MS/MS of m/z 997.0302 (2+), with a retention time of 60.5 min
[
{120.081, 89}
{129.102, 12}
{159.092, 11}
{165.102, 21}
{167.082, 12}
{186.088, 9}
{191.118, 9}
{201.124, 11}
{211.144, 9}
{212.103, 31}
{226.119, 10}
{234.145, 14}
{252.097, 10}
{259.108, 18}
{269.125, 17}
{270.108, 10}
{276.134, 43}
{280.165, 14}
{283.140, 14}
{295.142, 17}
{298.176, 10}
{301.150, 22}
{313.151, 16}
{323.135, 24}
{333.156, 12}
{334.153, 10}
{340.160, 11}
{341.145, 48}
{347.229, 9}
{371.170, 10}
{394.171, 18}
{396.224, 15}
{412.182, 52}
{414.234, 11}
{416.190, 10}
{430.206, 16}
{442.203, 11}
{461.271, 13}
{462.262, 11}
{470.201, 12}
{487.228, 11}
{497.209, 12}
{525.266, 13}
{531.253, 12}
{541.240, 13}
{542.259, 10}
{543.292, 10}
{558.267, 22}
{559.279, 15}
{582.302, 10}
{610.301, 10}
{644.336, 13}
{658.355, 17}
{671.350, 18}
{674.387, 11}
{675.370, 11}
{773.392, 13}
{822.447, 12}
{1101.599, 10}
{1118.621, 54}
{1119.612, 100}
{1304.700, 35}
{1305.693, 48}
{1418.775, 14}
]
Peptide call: FQGTAAIWPSLFNVNLSK
Certainty: 90%
PTMs: none | Chemical formula: C94H141N23O25 | Intensity explained: 45% | Backbone bonds with an ion: 8 of 17 | Order not fixed by the main ion series: F1-Q2, T4-I7, P9-F12, N13-V14, S17-K18
Marked peaks:
* 234.145 = y_2
* 347.229 = y_3
* 461.271 = y_4
* 674.387 = y_6
* 1118.621 = y_10
* 1304.700 = y_11
* 276.134 = b_2
* 333.156 = b_3
* 129.102 = y_1-18
* 1101.599 = y_10-17
* 644.336 = y_11-17^2
* 822.447 = y_15-17^2
* 259.108 = b_2-17
* 416.190 = b_4-18
* 487.228 = b_5-18
* 558.267 = b_6-18
* 671.350 = b_7-18
* 280.165 = PSL-18 internal
* 298.176 = PSL internal
* 301.150 = GTAA internal
* 371.170 = WPS internal
* 414.234 = VNLS internal
* 658.355 = PSLFNV internal
* 120.081 = immonium F
* 159.092 = immonium W
* 1305.693 = y_11+i

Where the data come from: The sample originates from Homo sapiens. Fragmentation by HCD.